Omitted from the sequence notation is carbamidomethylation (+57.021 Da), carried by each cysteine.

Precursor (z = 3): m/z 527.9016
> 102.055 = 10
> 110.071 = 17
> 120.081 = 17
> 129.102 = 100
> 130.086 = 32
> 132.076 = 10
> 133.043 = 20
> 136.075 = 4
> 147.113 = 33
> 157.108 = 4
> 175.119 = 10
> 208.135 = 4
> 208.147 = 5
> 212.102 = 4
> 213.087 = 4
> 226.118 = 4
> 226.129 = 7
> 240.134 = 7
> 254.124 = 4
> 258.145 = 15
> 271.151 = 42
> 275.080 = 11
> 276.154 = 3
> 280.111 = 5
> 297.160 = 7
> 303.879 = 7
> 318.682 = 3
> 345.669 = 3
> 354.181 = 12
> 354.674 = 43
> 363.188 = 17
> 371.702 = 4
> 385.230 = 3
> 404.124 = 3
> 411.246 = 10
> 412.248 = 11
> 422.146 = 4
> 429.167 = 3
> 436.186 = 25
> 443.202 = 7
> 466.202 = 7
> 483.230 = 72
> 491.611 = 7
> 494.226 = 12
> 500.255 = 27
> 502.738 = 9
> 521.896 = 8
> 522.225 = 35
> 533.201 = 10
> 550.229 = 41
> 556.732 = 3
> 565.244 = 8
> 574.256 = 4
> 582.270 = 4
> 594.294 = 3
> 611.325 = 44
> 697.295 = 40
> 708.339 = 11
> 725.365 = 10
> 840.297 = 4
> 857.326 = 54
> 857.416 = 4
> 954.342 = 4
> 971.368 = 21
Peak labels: 147.113 is y1 +K; 276.154 is y2 +E; 436.186 is y3 +C; 550.229 is y4 +N; 697.295 is y5 +F; 857.326 is y6 +C; 429.167 is y6(2+); 971.368 is y7 +N; 271.151 is b2 +RN; 483.230 is b4 +PD; 611.325 is b5 +K; 725.365 is b6 +N; 363.188 is b6(2+); 443.202 is b7(2+) +C; 129.102 is y1-18; 130.086 is y1-17; 258.145 is y2-18; 533.201 is y4-17; 840.297 is y6-17; 954.342 is y7-17; 254.124 is b2-17; 466.202 is b4-17; 594.294 is b5-17; 297.160 is b5-18(2+); 708.339 is b6-17; 354.181 is b6-18(2+); 354.674 is b6-17(2+); 565.244 is b9-17(2+); 521.896 is precursor-18(3+); 522.225 is precursor-17(3+); 212.102 is NP internal; 213.087 is PD internal; 275.080 is NC internal; 404.124 is NCE internal; 422.146 is NCF internal; 102.055 is imm E; 120.081 is imm F; 133.043 is imm C(cam)
Ranking: {"RNPDKNCFNCEK": "very strong"}
Modifications: only the fixed ones
Molecular formula: C63H100N22O22S2
Theoretical neutral mass: 1580.6824 Da
Precursor error: +0.4 ppm
Matched intensity: 81%
Backbone bonds with an ion: 9 of 11
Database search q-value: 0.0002

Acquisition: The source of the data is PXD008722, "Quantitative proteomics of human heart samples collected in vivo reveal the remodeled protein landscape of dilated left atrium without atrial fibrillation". The biological material was derived from Homo sapiens. Protein cleavage by trypsin. The spectra come from Q Exactive, and fragmentation was by HCD.